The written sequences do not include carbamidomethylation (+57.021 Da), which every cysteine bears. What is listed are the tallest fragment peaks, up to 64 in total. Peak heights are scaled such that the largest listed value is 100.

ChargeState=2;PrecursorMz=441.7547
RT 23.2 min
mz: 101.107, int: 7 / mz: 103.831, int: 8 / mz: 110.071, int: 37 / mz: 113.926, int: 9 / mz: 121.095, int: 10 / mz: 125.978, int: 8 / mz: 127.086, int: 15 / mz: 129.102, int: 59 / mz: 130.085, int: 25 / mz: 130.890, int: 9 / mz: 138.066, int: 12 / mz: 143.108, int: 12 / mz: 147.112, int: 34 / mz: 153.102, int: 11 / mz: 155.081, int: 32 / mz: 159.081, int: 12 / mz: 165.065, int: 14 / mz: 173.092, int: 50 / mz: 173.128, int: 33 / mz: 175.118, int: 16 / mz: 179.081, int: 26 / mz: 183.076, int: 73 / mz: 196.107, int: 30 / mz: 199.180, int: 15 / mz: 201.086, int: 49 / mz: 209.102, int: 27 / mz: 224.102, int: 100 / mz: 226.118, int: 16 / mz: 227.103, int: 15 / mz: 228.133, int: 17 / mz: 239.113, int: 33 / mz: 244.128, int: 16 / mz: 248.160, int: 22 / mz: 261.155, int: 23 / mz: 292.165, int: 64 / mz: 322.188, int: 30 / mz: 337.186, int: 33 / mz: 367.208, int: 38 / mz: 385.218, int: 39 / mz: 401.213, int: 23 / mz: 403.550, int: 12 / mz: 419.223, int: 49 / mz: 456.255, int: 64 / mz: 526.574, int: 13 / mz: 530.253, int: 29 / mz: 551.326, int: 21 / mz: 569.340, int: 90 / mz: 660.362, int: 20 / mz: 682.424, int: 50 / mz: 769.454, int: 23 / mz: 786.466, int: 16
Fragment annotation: 147.112 y1; 456.255 y4; 569.340 y5; 682.424 y6; 201.086 b2; 129.102 y1-18; 130.085 y1-17; 551.326 y5-18; 183.076 b2-18; 173.092 a2; 101.107 K immonium; 110.071 H immonium
Assignment: EAILTAHK
Conf.: very likely, 95%
Not ruled out: none in contention
Formula: C39H67N11O12; Theoretical neutral mass: 881.4971 Da; Intensity explained: 38%; Cleavages seen: 4 of 7; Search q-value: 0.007; From protein: PfkB domain protein (Fjoh_0669, A5FM62); Location: 156-163; Species: Flavobacterium johnsoniae; Observed mass: 881.495 Da

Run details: The origin of the sample is Flavobacterium johnsoniae UW101. Conditions of this sample: strain: UW101; extract: SDS-PAGE gel bands, trypsin digest. Enzyme used for proteolysis: trypsin. Acquisition was done on Orbitrap Fusion Lumos.